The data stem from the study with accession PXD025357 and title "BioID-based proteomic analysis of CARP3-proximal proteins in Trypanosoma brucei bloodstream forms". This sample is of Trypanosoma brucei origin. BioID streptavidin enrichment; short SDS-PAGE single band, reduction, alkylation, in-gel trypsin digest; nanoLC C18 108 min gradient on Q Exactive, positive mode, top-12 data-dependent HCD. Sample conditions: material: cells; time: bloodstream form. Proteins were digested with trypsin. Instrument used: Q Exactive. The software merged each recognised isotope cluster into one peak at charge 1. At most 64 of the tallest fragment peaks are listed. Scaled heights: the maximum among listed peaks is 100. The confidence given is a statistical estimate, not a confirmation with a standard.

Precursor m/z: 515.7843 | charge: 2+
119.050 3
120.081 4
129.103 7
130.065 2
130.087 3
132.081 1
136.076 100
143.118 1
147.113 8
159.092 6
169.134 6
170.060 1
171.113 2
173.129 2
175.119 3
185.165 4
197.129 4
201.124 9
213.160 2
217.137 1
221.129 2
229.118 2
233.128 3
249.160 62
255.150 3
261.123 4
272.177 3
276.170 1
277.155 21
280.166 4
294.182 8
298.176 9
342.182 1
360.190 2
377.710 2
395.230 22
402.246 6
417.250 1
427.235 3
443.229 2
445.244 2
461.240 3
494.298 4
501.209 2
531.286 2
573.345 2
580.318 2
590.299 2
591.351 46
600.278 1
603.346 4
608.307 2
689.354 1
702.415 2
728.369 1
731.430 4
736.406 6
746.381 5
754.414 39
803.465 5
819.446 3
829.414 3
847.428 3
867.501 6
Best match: YLYPVTFK
Confidence in the match: confident, 99%
Mods: none | Chemical formula: C53H75N9O12 | Calculated monoisotopic mass: 1029.5535 Da | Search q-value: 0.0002 | Source protein: Uncharacterized protein (Tb11.01.8770, Q380Y7) | Protein positions: 284-291 | Taxon: Trypanosoma brucei | Observed mass: 1029.554 Da | Residues whose order the peaks leave open: none
Fragment matches: 120.081 (immonium F); 129.103 (y1-H2O); 130.087 (y1-NH3); 136.076 (immonium Y); 147.113 (y1); 169.134 (PV-CO internal); 173.129 (VT-CO internal); 197.129 (PV internal); 201.124 (VT internal); 233.128 (YP-CO internal); 249.160 (a2); 261.123 (YP internal); 276.170 (y2-H2O); 277.155 (b2); 280.166 (PVT-H2O internal); 294.182 (y2); 298.176 (PVT internal); 360.190 (YPV internal); 377.710 (y6^2); 395.230 (y3); 445.244 (PVTF internal); 461.240 (YPVT internal); 494.298 (y4); 573.345 (y5-H2O); 591.351 (y5); 736.406 (y6-H2O); 754.414 (y6); 867.501 (y7)